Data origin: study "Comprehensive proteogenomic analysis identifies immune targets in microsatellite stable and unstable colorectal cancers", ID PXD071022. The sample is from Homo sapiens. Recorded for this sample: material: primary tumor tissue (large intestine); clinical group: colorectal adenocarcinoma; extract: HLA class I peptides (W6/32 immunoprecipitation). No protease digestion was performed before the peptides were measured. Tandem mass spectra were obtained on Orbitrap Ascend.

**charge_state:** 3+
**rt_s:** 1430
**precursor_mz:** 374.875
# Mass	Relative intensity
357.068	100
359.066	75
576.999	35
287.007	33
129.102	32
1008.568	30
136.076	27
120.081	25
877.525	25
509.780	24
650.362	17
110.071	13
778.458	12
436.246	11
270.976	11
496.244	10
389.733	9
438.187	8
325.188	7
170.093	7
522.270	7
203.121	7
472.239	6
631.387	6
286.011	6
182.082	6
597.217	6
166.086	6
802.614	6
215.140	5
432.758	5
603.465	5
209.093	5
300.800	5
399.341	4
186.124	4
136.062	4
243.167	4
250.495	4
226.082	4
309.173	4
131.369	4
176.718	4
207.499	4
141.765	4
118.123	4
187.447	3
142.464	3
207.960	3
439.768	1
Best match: NMVKKRAEF
Conf.: very high, 99%
Mods: none; Formula: C49H83N15O13S; Monoisotopic mass: 1121.6015 Da; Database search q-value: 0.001; Neutral mass: 1121.603 Da
Peak annotations: y(1) = 166.086, y(4) = 522.270, y(5) = 650.362, y(6) = 778.458, y(6)^2 = 389.733, y(7) = 877.525, y(8) = 1008.568, imm(F) = 120.081